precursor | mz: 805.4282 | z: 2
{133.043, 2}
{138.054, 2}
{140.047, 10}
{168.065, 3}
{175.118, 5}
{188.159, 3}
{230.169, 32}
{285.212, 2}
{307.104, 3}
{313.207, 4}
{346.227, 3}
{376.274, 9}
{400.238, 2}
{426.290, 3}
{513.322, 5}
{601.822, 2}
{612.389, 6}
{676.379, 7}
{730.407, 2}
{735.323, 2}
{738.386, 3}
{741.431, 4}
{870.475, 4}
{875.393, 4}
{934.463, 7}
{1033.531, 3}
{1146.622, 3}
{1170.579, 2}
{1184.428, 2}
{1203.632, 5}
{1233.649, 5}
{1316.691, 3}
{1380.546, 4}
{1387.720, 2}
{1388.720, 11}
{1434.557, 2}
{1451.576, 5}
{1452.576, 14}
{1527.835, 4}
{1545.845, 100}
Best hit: (+229.16)-M(+15.99)SLVEEGNEK(+229.16) (90%)
Chemical formula: C62[13C]8H118N14[15N]2O24S
Monoisotopic mass: 1608.8435 Da
Precursor error: -1.0 ppm
Explained intensity: 31%
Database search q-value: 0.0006
Protein match: Alpha-1,4 glucan phosphorylase (NEMVEDRAFT_v1g246875, A7SR65)
Organism: Nematostella vectensis
Measured neutral mass: 1608.842 Da
Ions assigned: 230.169 cleaved tag | 376.274 y_1 | 934.463 b_6 | 676.379 b_4 | 612.389 b_4-CH4SO | 1233.649 y_9 | 513.322 b_3-CH4SO | 870.475 b_6-CH4SO | 741.431 b_5-CH4SO | 1033.531 y_7 | 1146.622 y_8 | 400.238 b_2-CH4SO | 1170.579 b_9-CH4SO

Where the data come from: This sample is of Nematostella vectensis origin. Conditions of this sample: material: decellularized mesoglea (extracellular matrix). Protein digestion was performed with trypsin. Spectra from Q Exactive.